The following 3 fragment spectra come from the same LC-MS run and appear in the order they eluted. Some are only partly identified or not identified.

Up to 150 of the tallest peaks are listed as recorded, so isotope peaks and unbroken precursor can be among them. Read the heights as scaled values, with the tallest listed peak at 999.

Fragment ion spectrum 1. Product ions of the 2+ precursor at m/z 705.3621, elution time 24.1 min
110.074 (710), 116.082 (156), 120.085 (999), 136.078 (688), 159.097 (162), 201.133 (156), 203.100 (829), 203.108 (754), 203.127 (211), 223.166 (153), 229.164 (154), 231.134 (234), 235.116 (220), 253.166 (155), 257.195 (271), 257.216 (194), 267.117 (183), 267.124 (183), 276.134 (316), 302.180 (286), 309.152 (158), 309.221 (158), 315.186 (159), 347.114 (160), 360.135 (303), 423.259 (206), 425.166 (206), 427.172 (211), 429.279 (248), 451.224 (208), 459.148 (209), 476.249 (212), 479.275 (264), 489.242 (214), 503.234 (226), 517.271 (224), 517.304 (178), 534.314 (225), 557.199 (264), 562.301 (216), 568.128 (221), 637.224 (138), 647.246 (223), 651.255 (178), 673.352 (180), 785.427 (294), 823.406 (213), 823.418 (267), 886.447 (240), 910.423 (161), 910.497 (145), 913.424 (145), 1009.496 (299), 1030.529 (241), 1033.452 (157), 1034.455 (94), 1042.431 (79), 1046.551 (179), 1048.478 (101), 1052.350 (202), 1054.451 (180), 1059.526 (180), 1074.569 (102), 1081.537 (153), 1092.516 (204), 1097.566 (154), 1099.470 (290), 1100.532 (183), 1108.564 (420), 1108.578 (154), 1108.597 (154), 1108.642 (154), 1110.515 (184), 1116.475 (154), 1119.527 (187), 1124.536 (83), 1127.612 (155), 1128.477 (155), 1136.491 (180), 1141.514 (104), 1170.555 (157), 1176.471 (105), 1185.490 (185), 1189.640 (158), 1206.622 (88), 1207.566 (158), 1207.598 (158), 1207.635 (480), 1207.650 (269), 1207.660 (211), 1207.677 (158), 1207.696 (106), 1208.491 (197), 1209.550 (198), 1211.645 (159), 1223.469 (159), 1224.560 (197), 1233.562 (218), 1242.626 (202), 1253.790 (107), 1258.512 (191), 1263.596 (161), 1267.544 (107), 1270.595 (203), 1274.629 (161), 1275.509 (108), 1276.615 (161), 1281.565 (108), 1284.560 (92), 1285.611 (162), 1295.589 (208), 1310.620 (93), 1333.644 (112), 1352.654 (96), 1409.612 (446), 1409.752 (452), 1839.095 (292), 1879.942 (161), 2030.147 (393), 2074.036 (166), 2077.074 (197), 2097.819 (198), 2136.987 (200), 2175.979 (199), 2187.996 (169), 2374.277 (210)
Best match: none found

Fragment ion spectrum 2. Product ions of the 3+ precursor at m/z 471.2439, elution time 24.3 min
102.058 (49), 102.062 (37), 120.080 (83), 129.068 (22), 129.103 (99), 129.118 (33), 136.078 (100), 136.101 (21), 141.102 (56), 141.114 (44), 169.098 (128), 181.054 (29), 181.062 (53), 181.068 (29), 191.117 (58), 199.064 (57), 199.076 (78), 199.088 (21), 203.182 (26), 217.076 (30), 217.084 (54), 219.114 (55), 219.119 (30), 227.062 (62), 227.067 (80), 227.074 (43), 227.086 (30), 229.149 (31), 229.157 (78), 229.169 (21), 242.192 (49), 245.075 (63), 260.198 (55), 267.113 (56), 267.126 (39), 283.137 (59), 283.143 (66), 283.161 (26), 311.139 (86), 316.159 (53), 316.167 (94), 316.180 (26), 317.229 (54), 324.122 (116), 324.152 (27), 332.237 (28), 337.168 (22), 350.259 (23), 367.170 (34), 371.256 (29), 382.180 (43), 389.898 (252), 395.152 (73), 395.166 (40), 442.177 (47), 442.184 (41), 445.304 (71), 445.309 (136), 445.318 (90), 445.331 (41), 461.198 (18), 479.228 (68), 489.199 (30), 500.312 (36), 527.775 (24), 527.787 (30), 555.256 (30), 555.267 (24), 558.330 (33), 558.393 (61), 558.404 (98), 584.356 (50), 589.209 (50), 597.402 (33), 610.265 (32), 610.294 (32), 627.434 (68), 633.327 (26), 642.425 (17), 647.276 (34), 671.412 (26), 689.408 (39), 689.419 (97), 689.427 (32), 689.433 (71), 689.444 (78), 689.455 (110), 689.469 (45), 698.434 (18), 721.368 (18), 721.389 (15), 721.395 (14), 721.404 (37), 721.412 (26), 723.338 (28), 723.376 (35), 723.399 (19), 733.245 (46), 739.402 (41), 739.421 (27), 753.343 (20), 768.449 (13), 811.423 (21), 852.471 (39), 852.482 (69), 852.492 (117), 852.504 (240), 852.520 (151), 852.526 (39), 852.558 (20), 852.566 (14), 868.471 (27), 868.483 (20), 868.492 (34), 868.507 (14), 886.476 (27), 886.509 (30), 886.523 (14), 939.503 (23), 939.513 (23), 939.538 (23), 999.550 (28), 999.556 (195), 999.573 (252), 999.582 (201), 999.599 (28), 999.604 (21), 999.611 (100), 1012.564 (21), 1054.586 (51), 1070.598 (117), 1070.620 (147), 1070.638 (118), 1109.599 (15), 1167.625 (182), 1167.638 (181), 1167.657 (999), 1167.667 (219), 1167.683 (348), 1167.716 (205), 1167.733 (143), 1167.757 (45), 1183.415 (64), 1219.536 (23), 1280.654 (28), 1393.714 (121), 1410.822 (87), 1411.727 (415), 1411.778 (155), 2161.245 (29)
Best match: EDPAFYMLKGKL
Chance of being right: 99%
What each peak is: immonium F = 120.080 | immonium Y = 136.078 | a2 = 217.084 | b2-H2O = 227.067 | b2 = 245.075 | y2 = 260.198 | b3-H2O = 324.122 | b4-H2O = 395.152 | internal-FYM = 442.177 | y4 = 445.309 | internal-PAFY = 479.228 | internal-FYML = 555.256 | y5 = 558.393 | internal-PAFYM = 610.265 | y11-NH3^2+ = 633.327 | y6 = 689.433 | y7 = 852.504 | y8 = 999.573 | y9 = 1070.598 | y10 = 1167.657 | p = 1411.727

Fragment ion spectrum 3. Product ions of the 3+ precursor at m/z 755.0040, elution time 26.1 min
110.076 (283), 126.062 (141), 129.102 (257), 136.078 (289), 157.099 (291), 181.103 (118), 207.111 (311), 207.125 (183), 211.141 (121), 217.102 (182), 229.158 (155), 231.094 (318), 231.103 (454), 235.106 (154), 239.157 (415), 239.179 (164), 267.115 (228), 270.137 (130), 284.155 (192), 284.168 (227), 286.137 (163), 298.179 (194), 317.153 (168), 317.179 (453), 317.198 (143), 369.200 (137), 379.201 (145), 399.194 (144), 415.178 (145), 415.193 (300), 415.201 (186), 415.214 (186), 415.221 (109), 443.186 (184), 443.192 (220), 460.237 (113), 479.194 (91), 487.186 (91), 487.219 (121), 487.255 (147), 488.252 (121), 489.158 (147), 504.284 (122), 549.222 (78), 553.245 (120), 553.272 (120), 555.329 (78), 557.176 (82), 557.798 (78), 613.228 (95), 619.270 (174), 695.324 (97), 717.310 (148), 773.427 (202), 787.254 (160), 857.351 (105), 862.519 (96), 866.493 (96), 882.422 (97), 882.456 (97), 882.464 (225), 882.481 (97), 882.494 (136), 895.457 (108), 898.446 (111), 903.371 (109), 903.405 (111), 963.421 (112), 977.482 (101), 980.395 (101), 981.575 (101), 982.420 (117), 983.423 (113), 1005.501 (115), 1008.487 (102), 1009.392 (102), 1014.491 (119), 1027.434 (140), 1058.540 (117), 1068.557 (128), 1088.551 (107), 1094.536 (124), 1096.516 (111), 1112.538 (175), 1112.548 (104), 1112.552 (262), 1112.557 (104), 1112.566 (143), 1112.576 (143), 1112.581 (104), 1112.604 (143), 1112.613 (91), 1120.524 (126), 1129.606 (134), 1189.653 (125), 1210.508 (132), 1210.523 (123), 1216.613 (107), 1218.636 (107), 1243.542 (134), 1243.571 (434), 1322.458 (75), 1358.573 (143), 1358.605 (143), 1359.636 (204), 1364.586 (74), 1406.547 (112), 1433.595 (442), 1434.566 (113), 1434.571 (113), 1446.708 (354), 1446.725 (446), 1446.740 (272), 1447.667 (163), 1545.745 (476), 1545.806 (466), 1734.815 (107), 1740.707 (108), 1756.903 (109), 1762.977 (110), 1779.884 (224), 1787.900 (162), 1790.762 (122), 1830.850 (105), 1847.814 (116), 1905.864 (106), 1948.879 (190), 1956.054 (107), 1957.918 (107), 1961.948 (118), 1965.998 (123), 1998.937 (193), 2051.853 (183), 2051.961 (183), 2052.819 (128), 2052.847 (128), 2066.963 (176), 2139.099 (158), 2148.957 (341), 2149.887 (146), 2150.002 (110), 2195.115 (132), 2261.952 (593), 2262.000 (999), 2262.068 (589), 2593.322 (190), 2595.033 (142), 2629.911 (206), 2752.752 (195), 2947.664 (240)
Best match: LPSTEDVYDCRVEHWGLDE
Chance of being right: 70%
Alternatives: another sequence or form (30%)
What each peak is: immonium Y = 136.078 | b2 = 211.141 | b3 = 298.179 | y4-H2O = 415.178 | y7^2+ = 443.192 | y5 = 619.270 | y18^3+ = 717.310 | y10 = 1243.542 | y11 = 1358.573 | y17 = 2052.819 | y18 = 2149.887

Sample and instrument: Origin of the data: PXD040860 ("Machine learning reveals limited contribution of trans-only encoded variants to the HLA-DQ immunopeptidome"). organism=Homo sapiens. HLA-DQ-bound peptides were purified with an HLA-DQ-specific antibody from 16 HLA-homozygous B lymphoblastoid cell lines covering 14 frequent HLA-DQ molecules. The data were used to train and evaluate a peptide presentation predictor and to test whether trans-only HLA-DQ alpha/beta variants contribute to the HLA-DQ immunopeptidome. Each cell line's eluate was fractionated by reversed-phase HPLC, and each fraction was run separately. Conditions of this sample: run type: fraction series; strain: IHW09072; material: HLA-homozygous B lymphoblastoid cells; medium: RPMI with 15% fetal bovine serum and sodium pyruvate; extract: HLA-DQ-bound peptides (SPVL3 antibody affinity eluate); fraction: RP-HPLC fraction 23. The peptides were measured without protease digestion. Instrument used: TripleTOF 5600.